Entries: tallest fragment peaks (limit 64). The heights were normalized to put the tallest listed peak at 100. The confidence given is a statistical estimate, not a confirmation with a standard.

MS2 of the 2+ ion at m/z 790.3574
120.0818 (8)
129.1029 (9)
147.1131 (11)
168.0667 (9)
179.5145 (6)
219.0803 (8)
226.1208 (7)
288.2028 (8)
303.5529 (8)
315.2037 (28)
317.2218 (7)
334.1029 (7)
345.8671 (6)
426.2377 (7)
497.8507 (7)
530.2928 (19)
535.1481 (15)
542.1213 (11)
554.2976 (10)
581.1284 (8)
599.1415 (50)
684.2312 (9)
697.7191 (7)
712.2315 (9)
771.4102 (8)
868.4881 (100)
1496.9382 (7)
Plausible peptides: {"M[Oxidation]ADC[Trioxidation]GGLPQISQPAK": "85%"}
PTMs: oxidation on M1 and trioxidation on C4
Elemental formula: C63H106N18O25S2
Calculated monoisotopic mass: 1578.7018 Da
Precursor error: -1.0 ppm
Explained intensity: 77%
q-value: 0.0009
Source protein: Protein NDRG1 (NDRG1, Q3SYX0)
Position in protein: 286-300
Observed mass: 1578.700 Da
Fragment matches: 147.1131 -> y1+ | 315.2037 -> y3+ | 530.2928 -> y5+ | 868.4881 -> y8+ | 219.0803 -> b2+ | 334.1029 -> b3+ | 542.1213 -> b5+ | 599.1415 -> b6+ | 712.2315 -> b7+ | 129.1029 -> y1-H2O+ | 426.2377 -> y4-NH3+ | 535.1481 -> b6-CH4SO+ | 581.1284 -> b6-H2O+ | 684.2312 -> a7+ | 226.1208 -> PQ internal

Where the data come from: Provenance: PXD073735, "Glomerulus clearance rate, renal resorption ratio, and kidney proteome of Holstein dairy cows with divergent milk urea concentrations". The sample derives from Bos taurus. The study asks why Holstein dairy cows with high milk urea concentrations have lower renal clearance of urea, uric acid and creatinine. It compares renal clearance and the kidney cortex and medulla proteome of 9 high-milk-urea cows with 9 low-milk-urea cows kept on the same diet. Enzyme used for proteolysis: trypsin. Mass spectrometer: Q Exactive HF.